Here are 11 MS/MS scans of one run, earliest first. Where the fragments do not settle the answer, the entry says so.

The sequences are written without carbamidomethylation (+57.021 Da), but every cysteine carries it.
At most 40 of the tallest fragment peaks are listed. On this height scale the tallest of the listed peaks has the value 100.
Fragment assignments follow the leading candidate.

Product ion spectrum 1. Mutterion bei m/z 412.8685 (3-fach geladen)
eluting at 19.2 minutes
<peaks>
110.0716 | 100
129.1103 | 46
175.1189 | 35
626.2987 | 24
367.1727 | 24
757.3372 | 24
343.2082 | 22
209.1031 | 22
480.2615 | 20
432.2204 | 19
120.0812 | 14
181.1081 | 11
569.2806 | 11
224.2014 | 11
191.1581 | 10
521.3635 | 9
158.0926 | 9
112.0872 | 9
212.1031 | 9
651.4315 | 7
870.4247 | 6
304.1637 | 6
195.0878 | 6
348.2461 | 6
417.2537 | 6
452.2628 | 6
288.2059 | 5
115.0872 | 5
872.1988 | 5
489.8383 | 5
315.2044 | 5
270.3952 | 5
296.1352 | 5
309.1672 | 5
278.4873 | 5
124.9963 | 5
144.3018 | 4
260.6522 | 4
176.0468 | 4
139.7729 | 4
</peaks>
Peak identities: 110.0716 imm. H; 112.0872 imm. R-NH3; 158.0926 y1-NH3; 175.1189 y1; 181.1081 a2; 195.0878 int(GH); 209.1031 b2; 296.1352 b3; 304.1637 y2; 367.1727 b4; 432.2204 y3; 452.2628 a5; 480.2615 b5; 569.2806 y4; 626.2987 y5; 757.3372 y6; 870.4247 y7
Candidate: HASAIMGHQER, very strong, 99%
Modifications: none; From protein: Sickle tail protein homolog (KIAA1217, Q5T5P2); Position in protein: 104-114; Protein's organism: Homo sapiens; Observed mass: 1235.584 Da; Specificity: one end was not made by the enzyme

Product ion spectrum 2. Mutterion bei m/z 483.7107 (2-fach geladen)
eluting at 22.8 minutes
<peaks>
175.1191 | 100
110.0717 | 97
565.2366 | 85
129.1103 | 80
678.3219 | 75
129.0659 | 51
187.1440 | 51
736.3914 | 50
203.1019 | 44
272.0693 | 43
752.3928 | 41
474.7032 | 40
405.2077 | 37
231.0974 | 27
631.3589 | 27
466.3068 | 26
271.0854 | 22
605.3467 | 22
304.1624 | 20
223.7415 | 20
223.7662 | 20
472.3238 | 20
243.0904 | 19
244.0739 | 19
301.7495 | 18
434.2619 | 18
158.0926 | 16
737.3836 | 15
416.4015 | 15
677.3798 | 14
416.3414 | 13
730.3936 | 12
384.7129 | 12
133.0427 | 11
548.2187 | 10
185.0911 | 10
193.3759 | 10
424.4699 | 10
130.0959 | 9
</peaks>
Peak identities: 133.0427 imm. C(cam); 158.0926 y1-NH3; 175.1191 y1; 271.0854 b2-H2O; 272.0693 b2-NH3; 304.1624 y2; 405.2077 y3; 474.7032 precursor-H2O^2; 548.2187 y4-NH3; 565.2366 y4; 678.3219 y5
Candidate: QCICTER, very strong, 99%
Modifications: only the fixed ones; From protein: Oligodendrocyte-myelin glycoprotein (OMG, P23515); Position in protein: 29-35; Protein's organism: Homo sapiens; Observed mass: 965.407 Da; Specificity: one end was not made by the enzyme

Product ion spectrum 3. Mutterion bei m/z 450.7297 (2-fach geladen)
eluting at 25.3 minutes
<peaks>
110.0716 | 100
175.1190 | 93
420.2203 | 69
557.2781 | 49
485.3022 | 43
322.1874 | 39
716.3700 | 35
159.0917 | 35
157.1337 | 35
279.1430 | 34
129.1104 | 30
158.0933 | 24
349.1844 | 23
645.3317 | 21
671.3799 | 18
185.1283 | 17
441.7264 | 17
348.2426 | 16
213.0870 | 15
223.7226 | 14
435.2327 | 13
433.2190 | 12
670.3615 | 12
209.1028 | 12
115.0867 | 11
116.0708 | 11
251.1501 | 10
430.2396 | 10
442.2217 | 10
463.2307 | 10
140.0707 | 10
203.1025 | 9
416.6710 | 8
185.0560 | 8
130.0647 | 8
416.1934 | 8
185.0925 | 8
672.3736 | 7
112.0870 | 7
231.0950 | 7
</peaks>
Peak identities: 110.0716 imm. H; 112.0870 imm. R-NH3; 158.0933 y1-NH3; 175.1190 y1; 203.1025 a2; 209.1028 int(HA); 213.0870 b2-H2O; 231.0950 b2; 251.1501 int(LH); 279.1430 y5^2; 322.1874 int(LHA); 349.1844 y3; 420.2203 y4; 441.7264 precursor-H2O^2; 442.2217 precursor-NH3^2; 463.2307 b4-H2O; 557.2781 y5; 670.3615 y6
Candidate: ETLHASSR, very strong, 99%
Modifications: none; From protein: Gamma-aminobutyric acid type B receptor subunit 2 (GABBR2, O75899); Position in protein: 374-381; Protein's organism: Homo sapiens; Observed mass: 899.445 Da; Specificity: one end was not made by the enzyme

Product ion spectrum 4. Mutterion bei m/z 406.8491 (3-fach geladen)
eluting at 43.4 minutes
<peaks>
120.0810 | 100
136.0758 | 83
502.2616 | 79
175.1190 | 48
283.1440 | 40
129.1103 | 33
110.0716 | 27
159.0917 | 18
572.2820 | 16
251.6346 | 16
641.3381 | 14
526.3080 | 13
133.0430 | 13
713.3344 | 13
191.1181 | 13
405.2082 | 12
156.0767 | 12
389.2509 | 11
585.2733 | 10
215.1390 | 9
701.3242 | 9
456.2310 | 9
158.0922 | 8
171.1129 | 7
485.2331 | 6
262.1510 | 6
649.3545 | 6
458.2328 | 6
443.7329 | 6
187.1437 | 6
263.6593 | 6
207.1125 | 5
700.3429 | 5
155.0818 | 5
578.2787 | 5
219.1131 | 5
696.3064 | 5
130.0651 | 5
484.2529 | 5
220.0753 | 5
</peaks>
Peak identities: 110.0716 imm. H; 133.0430 a1; 158.0922 y1-NH3; 159.0917 imm. W; 175.1190 y1; 220.0753 a2; 263.6593 y4^2; 389.2509 y3; 405.2082 y6-H2O^2; 526.3080 y4; 641.3381 y5
Candidate: CSGSWDHTLR, moderate, 80%
Observed mass: 1217.525 Da

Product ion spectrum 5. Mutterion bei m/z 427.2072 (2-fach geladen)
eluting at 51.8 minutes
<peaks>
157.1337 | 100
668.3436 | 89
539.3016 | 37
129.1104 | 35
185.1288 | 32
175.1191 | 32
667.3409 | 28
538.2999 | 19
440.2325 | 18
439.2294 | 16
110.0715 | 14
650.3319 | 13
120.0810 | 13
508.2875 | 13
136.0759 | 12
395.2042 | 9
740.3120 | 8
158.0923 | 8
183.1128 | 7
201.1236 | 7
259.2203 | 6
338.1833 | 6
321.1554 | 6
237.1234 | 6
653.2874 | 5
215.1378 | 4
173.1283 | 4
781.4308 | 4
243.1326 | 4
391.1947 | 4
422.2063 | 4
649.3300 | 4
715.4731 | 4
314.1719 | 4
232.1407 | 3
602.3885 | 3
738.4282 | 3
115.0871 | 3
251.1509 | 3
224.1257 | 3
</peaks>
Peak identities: 120.0810 imm. F; 158.0923 y1-NH3; 173.1283 a2; 175.1191 y1; 183.1128 b2-H2O; 201.1236 b2; 391.1947 y3; 653.2874 y5; 740.3120 y6
Candidate: ISFDTDR, strong, 95%
Modifications: none; From protein: Sorcin (SRI, P30626); Position in protein: 110-116; Protein's organism: Homo sapiens; Observed mass: 852.400 Da; Specificity: one end was not made by the enzyme

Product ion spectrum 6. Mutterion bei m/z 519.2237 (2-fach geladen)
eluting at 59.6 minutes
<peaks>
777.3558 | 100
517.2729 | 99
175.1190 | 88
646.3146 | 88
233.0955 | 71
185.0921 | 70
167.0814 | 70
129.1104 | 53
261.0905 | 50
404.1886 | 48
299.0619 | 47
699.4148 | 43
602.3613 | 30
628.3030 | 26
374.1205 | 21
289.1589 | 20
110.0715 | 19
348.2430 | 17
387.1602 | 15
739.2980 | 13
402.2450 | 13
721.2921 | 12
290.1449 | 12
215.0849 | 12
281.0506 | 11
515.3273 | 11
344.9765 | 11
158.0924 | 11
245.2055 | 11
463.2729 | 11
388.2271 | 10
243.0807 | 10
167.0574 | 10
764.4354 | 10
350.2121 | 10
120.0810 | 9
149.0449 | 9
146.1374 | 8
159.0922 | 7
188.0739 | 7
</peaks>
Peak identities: 158.0924 y1-NH3; 175.1190 y1; 233.0955 a2; 243.0807 b2-H2O; 261.0905 b2; 290.1449 y2; 374.1205 b3-H2O; 387.1602 y3-NH3; 404.1886 y3; 517.2729 y4; 628.3030 y5-H2O; 646.3146 y5; 777.3558 y6
Candidate: EMMELNDR, very strong, 99%
Modifications: none; From protein: Glial fibrillary acidic protein (GFAP, P14136); Position in protein: 72-79; Protein's organism: Homo sapiens; Observed mass: 1036.433 Da; Specificity: one end was not made by the enzyme

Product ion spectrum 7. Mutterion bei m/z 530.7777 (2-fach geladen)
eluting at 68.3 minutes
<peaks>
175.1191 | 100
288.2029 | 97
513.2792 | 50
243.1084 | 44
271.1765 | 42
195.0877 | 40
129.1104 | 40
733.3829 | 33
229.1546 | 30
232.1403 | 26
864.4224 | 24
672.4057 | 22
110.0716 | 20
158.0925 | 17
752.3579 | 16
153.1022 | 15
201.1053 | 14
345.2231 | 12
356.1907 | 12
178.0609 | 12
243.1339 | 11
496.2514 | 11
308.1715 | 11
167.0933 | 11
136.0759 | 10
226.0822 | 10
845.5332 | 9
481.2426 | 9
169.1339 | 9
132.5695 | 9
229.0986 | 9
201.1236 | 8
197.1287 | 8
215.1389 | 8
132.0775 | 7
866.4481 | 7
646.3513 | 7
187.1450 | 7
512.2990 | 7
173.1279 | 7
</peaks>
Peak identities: 158.0925 y1-NH3; 169.1339 a2; 175.1191 y1; 197.1287 b2; 232.1403 y2; 345.2231 y3; 481.2426 y9^2; 646.3513 y6; 733.3829 y7; 864.4224 y8
Candidate: VPMSSVDLGR, very strong, 99%
Modifications: none; From protein: Synaptotagmin-5 (SYT5, O00445); Position in protein: 212-221; Protein's organism: Homo sapiens; Observed mass: 1059.541 Da

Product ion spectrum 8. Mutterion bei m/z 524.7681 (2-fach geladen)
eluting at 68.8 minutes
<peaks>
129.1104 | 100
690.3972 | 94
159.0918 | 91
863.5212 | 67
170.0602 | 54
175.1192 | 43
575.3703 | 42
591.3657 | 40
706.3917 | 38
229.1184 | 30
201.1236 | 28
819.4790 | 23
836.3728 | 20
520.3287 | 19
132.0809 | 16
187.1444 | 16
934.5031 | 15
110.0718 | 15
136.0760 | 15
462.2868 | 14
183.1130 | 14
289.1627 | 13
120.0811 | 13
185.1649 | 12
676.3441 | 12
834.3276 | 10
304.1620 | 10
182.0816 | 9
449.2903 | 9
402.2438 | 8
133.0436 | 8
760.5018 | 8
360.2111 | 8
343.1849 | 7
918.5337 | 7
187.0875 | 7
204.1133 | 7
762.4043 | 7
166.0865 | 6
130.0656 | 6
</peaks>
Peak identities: 133.0436 imm. C(cam); 175.1192 y1; 185.1649 a2; 676.3441 y6; 836.3728 y7
Candidate: VLCGVVMDR, moderate, 70%
Observed mass: 1047.522 Da

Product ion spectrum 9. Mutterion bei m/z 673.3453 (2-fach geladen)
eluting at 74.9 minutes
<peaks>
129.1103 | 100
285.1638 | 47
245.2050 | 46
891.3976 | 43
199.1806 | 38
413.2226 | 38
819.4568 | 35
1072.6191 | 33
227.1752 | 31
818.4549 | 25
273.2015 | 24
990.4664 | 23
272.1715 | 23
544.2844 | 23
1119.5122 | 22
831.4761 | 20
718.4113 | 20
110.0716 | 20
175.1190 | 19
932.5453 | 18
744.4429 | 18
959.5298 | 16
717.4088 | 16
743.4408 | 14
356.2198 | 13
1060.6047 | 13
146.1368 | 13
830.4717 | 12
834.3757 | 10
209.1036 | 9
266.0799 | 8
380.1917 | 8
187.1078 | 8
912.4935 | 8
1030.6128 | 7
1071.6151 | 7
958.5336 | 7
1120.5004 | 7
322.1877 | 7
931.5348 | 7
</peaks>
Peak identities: 199.1806 a2; 227.1752 b2; 266.0799 y2; 356.2198 b3; 834.3757 y7; 891.3976 y8; 990.4664 y9; 1119.5122 y10
Candidate: LLEVGSERPVSC, moderate, 80%
Observed mass: 1344.676 Da

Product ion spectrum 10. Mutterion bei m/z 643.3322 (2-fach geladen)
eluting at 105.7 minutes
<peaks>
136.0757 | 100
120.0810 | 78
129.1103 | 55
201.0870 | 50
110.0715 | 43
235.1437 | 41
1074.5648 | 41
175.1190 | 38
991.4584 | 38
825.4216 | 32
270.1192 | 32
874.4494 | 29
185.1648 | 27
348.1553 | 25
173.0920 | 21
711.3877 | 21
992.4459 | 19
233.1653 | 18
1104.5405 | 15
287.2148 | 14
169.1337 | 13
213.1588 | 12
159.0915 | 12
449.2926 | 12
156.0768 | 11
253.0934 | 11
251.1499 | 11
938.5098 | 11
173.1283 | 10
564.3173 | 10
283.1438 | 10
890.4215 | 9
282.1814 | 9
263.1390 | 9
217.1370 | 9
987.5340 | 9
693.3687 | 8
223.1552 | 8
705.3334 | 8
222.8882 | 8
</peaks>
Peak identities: 110.0715 imm. H; 120.0810 imm. F; 173.0920 a2; 201.0870 b2; 253.0934 y2-NH3; 270.1192 y2; 348.1553 b3; 825.4216 y8; 938.5098 y9
Candidate: AEFLGSGLLQHN, moderate, 70%
Observed mass: 1284.650 Da

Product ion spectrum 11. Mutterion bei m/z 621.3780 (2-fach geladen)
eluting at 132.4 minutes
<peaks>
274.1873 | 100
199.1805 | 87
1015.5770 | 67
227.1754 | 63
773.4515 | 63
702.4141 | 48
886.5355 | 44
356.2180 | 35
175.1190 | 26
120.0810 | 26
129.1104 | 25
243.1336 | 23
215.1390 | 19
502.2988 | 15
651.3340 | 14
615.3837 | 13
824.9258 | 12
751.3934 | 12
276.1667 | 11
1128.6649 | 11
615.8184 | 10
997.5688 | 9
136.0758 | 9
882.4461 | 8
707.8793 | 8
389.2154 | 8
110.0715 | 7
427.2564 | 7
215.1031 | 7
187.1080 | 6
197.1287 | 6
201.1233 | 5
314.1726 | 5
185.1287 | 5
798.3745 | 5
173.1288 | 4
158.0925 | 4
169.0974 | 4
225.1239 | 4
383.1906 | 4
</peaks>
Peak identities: 158.0925 y1-NH3; 173.1288 int(SI-CO); 175.1190 y1; 185.1287 int(LA); 187.1080 int(DV-CO); 199.1805 a2; 201.1233 int(SI); 215.1031 int(DV); 215.1390 int(LE-CO); 225.1239 int(LE-H2O); 227.1754 b2; 243.1336 int(LE); 274.1873 y2; 314.1726 int(ELA); 356.2180 b3; 389.2154 y3; 427.2564 int(LELA); 502.2988 y4; 615.3837 y5; 702.4141 y6; 773.4515 y7; 886.5355 y8; 997.5688 y9-H2O; 1015.5770 y9; 1128.6649 y10
Candidate: ILELASILDVR, very strong, 99%
Modifications: none; From protein: Protein SCAI (SCAI, Q8N9R8); Position in protein: 585-595; Protein's organism: Homo sapiens; Observed mass: 1240.741 Da; Specificity: one end was not made by the enzyme

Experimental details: Species of origin: Homo sapiens. Experimental condition: material: brain tissue, entorhinal cortex; clinical group: Alzheimer's disease (Braak stage III-IV); extract: NAS-d3 chemical acetylation, unenriched peptides (global proteome and acetylome). Peptides were produced with trypsin as the protease. The measurements used Q Exactive HF as the mass spectrometer and HCD for fragmentation.